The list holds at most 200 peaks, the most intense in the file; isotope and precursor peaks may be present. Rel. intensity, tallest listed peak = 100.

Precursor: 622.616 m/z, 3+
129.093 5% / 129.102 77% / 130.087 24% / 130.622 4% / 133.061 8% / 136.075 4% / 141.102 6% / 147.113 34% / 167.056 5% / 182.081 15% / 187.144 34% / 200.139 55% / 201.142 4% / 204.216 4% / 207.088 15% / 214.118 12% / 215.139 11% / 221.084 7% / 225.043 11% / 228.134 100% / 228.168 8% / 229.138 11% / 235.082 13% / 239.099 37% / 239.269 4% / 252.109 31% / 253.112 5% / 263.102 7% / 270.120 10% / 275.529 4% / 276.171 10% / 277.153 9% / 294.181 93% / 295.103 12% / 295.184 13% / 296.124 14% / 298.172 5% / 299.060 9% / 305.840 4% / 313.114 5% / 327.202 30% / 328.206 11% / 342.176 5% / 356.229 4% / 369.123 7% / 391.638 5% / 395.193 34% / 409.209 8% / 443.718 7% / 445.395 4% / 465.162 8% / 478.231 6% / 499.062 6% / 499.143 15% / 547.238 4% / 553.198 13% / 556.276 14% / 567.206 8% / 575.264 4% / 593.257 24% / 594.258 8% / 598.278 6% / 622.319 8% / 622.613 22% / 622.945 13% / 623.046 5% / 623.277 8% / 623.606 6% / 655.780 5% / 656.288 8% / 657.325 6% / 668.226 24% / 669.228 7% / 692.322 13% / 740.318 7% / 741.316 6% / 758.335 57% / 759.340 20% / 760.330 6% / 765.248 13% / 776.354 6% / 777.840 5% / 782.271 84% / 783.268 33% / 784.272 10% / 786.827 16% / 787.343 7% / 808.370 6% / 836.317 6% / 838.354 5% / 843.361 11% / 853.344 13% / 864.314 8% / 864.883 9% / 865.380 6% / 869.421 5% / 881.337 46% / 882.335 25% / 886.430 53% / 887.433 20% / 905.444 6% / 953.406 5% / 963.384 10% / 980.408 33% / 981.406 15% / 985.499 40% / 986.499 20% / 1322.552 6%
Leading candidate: HNEGDDNVVKSDFDFK
Conf.: 99%
Modified residues: none
Elemental formula: C80H116N22O30
Share of listed intensity explained: 60%
Bond coverage: 12 of 15
Source protein: Lipocalin/cytosolic fatty-acid binding domain-containing protein (G3TW30)
Protein positions: 16-31
Peptide ends: one end was not made by the enzyme
Residues the ladder does not order: E3-D5, S11-D12
Peaks accounted for:
| m/z | ion |
|---|---|
| 129.10 | y1-H2O |
| 130.09 | y1-NH3 |
| 147.11 | y1 |
| 214.12 | int. NV |
| 228.17 | int. VK |
| 235.08 | b2-NH3 |
| 252.11 | b2 |
| 253.11 | b2 isotope |
| 263.10 | int. DF |
| 276.17 | y2-H2O |
| 277.15 | y2-NH3 |
| 294.18 | y2 |
| 295.18 | y2 isotope |
| 391.64 | b7 2+ |
| 409.21 | y3 |
| 443.72 | y7 2+ |
| 465.16 | int. SDFD |
| 478.23 | int. KSDF |
| 553.20 | b5 |
| 556.28 | y4 |
| 622.61 | parent 3+ |
| 622.95 | parent 3+ isotope |
| 623.28 | parent 3+ 2nd isotope |
| 623.61 | parent 3+ 3rd isotope |
| 655.78 | b12 2+ |
| 657.33 | y11 2+ |
| 668.23 | b6 |
| 669.23 | b6 isotope |
| 740.32 | y6-H2O |
| 741.32 | y6-H2O isotope |
| 758.34 | y6 |
| 759.34 | y6 isotope |
| 765.25 | b7-NH3 |
| 782.27 | b7 |
| 783.27 | b7 isotope |
| 784.27 | b7 2nd isotope |
| 786.83 | b14 2+ |
| 853.34 | a8 |
| 864.31 | b8-NH3 |
| 864.88 | y15 2+ |
| 865.38 | y15 2+ isotope |
| 881.34 | b8 |
| 882.34 | b8 isotope |
| 886.43 | y7 |
| 887.43 | y7 isotope |
| 963.38 | b9-NH3 |
| 980.41 | b9 |
| 981.41 | b9 isotope |
| 985.50 | y8 |
| 986.50 | y8 isotope |

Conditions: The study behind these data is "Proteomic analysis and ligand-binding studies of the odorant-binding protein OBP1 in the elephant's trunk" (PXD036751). The sample was prepared from Loxodonta africana. Proteomic characterisation of proteins in African elephant trunk wash, focused on the odorant-binding protein OBP1 and its post-translational modifications (acetylation, phosphorylation, O-glycosylation). Trunk wash proteins were separated by SDS-PAGE or anion-exchange chromatography and analysed by nanoLC-MS/MS; recombinant OBP1 expressed in Pichia pastoris was compared for modifications and ligand binding. Enzyme used for proteolysis: trypsin. Tandem mass spectra were obtained on Q Exactive Plus by means of HCD fragmentation.